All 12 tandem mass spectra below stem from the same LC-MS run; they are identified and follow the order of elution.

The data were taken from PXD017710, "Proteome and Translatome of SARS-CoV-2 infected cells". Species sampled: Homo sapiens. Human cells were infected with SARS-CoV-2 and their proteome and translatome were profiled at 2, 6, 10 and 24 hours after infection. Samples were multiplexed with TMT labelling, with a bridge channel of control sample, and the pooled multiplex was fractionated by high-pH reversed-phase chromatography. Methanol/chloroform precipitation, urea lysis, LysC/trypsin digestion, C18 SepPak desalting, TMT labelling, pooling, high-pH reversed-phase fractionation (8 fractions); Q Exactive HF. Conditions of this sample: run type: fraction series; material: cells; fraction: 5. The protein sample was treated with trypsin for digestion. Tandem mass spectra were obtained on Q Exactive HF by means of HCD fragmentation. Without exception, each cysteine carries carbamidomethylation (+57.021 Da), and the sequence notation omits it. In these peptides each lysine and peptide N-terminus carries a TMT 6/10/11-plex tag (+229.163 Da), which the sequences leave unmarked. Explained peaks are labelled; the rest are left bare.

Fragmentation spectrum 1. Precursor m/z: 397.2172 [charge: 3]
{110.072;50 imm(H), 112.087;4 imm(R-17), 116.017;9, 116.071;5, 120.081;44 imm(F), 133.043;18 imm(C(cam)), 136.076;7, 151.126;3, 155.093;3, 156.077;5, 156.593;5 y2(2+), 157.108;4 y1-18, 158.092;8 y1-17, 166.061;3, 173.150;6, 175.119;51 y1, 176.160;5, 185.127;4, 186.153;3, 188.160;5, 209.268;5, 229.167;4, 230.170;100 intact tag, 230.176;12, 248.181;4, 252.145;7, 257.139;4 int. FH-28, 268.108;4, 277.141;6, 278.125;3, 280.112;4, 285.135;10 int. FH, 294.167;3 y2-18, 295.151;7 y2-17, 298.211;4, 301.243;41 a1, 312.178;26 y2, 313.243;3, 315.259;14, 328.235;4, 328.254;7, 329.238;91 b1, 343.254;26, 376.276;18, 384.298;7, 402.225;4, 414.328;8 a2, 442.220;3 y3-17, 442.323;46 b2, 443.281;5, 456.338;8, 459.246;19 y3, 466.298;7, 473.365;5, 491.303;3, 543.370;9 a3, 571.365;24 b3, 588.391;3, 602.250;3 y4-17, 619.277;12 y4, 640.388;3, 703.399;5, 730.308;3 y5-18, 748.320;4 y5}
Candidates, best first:
* VLECFHR, confident, 99%

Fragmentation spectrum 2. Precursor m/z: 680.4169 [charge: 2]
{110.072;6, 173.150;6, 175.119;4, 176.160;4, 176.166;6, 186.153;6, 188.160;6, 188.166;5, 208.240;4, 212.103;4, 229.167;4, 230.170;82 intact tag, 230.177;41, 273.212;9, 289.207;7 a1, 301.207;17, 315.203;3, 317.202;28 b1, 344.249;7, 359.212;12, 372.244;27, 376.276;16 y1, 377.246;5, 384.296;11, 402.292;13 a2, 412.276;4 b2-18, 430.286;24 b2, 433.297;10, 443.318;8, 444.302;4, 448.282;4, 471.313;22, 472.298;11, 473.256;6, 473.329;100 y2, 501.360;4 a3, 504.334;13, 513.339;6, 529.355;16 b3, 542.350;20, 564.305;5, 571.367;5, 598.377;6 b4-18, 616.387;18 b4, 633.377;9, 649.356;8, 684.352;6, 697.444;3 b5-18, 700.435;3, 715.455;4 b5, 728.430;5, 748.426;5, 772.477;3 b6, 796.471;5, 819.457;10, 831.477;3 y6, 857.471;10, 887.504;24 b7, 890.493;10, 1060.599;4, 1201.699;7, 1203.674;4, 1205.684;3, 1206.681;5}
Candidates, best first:
* SIVSVGDPK, confident, 99%
Likely co-fragmented peptide: QIAWEQK/2 at m/z 680.90, with b2 471.313, y2 504.334, b3 542.350, y3 633.377, b4 728.430, y4 819.457, b5 857.471, y5 890.493

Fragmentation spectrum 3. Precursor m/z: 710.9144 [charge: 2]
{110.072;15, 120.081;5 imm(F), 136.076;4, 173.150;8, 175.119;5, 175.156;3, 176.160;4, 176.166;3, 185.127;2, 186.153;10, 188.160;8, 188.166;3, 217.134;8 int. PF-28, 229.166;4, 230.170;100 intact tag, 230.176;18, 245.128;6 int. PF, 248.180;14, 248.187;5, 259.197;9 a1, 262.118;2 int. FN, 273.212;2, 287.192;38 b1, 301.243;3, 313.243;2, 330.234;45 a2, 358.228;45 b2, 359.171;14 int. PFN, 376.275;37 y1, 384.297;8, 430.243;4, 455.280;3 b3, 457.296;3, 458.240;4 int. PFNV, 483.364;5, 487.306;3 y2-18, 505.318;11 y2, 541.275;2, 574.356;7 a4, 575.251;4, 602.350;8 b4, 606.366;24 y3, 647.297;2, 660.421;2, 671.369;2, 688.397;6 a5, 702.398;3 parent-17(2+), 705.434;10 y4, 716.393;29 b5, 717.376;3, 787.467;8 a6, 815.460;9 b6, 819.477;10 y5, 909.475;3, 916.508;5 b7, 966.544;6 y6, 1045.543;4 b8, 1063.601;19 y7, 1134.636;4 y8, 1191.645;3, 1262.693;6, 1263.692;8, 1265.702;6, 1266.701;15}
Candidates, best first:
* GAPFNVTEK, confident, 99%

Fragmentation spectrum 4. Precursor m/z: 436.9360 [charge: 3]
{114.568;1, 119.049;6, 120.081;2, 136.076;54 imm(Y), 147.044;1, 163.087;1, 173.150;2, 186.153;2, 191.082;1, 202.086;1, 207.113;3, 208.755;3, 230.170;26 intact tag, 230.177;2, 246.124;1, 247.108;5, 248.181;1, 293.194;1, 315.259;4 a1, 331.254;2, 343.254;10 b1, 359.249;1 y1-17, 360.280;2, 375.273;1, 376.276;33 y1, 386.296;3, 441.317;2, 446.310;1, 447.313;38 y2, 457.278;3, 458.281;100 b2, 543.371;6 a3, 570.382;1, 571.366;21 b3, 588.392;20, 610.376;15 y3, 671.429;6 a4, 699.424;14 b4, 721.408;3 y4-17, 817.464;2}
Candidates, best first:
* LDLQYAK, confident, 99%

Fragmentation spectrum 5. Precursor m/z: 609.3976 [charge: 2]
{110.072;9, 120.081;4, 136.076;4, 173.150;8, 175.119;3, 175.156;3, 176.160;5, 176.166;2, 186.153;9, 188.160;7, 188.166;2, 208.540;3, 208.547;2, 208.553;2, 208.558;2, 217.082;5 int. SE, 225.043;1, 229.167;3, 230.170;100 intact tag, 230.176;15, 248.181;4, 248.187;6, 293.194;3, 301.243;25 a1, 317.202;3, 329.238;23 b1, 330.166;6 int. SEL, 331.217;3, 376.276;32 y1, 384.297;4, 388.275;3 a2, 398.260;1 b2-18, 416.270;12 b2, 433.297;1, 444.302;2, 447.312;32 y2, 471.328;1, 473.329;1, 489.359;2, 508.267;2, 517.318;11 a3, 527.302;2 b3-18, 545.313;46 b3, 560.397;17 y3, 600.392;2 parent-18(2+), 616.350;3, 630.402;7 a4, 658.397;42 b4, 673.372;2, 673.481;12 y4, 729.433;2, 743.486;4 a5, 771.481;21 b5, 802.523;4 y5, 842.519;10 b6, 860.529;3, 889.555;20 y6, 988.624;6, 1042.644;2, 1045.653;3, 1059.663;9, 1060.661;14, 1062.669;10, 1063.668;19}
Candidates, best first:
* VSELIAK, confident, 99%

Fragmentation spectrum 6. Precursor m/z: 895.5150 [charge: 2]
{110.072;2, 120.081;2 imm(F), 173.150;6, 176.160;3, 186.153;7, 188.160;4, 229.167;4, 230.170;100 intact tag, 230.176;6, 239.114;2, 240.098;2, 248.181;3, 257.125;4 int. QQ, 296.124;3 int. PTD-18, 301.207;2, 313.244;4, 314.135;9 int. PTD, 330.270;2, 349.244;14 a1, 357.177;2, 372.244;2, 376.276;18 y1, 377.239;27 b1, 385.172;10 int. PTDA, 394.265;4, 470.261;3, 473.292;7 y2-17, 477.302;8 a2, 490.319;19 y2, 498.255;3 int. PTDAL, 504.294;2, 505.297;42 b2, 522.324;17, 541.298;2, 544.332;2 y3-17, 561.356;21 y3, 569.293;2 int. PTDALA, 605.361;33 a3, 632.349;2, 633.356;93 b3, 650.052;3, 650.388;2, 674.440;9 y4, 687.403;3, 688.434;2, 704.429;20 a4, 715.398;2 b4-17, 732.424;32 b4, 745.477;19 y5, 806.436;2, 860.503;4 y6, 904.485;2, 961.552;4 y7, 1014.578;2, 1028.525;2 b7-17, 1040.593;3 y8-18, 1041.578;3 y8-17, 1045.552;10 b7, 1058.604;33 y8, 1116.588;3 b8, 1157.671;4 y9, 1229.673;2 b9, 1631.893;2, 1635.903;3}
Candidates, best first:
* FQQVPTDALANK, confident, 99%

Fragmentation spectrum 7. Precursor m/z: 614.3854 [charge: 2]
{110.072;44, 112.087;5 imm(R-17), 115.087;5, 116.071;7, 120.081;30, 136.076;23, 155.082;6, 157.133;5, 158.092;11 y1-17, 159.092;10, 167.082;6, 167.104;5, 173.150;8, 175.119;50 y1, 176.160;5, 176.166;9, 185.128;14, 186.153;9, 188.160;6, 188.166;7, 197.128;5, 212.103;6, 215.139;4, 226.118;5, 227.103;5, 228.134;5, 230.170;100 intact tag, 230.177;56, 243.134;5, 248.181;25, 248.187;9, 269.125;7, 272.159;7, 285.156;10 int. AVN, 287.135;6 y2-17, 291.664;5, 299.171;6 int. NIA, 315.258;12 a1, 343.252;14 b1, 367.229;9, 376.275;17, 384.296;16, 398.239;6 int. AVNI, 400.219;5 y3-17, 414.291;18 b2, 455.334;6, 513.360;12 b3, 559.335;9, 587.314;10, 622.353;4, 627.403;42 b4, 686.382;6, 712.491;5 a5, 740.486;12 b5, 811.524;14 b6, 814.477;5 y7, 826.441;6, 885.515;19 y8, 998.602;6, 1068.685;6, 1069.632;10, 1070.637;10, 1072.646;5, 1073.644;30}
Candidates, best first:
* IAVNIALER, confident, 99%

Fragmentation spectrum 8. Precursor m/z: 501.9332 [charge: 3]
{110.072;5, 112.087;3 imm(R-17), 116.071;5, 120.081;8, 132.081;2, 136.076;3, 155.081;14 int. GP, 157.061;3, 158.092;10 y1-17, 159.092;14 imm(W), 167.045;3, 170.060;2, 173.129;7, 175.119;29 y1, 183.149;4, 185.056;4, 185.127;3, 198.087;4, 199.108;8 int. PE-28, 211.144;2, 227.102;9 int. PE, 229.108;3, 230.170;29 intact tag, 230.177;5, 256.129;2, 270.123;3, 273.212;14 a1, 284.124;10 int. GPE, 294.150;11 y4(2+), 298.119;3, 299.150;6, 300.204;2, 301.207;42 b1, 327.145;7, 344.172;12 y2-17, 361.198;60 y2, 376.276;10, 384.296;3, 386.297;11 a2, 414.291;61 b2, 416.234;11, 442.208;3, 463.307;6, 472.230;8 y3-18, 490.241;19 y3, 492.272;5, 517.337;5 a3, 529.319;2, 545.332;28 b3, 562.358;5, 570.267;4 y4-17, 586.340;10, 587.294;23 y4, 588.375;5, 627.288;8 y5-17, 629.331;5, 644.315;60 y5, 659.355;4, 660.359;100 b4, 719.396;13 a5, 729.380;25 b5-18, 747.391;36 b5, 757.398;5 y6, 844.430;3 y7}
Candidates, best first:
* ALMDSLGPEWR, confident, 99%

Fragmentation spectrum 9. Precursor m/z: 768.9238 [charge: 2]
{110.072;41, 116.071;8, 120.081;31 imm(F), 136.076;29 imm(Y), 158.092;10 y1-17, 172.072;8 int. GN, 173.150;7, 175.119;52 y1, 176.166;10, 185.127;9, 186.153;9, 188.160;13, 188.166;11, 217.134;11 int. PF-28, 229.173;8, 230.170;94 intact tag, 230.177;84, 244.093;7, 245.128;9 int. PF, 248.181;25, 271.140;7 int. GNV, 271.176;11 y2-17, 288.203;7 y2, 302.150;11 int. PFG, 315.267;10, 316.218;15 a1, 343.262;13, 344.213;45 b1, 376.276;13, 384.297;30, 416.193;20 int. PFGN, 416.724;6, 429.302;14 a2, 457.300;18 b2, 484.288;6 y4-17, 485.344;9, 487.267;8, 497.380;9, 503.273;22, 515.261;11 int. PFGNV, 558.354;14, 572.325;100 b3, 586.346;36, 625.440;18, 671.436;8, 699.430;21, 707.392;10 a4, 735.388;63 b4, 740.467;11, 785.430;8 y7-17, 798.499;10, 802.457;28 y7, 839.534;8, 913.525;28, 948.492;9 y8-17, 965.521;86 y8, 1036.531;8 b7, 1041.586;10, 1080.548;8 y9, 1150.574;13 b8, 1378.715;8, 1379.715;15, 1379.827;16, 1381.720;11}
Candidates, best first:
* NLDYPFGNVLR, confident, 99%

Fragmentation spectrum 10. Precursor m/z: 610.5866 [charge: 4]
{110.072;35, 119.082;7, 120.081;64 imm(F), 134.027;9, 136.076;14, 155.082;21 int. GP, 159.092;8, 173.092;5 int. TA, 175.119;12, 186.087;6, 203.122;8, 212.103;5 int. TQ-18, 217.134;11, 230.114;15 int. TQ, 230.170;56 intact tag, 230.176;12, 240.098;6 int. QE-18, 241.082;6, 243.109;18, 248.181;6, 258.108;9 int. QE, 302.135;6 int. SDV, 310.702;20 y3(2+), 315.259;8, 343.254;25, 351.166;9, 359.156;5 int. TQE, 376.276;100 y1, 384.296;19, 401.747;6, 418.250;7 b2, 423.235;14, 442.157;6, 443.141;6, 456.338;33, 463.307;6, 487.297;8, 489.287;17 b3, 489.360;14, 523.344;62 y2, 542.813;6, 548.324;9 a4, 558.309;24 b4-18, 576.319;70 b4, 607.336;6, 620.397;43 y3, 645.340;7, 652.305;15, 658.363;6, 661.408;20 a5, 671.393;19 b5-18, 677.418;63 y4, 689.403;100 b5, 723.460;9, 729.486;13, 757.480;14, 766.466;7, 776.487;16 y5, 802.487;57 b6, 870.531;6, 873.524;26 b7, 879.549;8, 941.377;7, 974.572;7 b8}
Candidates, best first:
* STASLLATQESDVMVGPFK, confident, 99%

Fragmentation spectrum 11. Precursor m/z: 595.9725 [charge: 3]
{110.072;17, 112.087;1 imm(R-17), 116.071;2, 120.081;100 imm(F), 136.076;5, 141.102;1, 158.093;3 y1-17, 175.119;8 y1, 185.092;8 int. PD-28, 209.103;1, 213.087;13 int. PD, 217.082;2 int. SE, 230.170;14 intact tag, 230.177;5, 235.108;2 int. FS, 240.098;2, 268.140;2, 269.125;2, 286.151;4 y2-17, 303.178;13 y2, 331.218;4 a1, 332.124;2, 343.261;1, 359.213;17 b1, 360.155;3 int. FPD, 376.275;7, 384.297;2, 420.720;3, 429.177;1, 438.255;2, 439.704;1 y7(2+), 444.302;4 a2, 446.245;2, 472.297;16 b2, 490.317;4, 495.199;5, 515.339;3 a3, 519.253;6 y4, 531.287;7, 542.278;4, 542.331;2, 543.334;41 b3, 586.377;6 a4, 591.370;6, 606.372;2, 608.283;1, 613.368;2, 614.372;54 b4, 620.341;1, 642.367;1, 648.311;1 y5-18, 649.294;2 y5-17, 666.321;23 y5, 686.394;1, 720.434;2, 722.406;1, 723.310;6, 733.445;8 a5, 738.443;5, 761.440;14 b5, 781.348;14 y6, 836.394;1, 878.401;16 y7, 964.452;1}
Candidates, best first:
* EIAAFFPDFSEQR, confident, 99%

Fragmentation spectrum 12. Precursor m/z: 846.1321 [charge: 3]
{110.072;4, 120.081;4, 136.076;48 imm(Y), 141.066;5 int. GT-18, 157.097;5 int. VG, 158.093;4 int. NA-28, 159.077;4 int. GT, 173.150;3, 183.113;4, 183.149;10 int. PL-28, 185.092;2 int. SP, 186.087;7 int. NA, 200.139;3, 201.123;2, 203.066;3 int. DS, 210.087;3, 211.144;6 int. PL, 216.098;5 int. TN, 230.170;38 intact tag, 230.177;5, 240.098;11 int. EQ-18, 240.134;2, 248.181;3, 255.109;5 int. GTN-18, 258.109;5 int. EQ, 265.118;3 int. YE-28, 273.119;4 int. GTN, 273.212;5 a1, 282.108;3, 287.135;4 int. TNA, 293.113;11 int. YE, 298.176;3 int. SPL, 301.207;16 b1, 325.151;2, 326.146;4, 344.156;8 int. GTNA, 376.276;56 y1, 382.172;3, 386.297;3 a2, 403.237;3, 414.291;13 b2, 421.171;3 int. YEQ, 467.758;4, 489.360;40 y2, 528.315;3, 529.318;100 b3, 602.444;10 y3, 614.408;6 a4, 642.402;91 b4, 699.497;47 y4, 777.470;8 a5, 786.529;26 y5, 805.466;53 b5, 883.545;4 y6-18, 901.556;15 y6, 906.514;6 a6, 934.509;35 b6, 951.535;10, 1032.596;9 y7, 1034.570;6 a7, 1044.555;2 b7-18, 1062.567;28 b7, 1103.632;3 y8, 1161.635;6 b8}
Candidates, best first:
* AIDIYEQVGTNAMDSPLLK, confident, 99%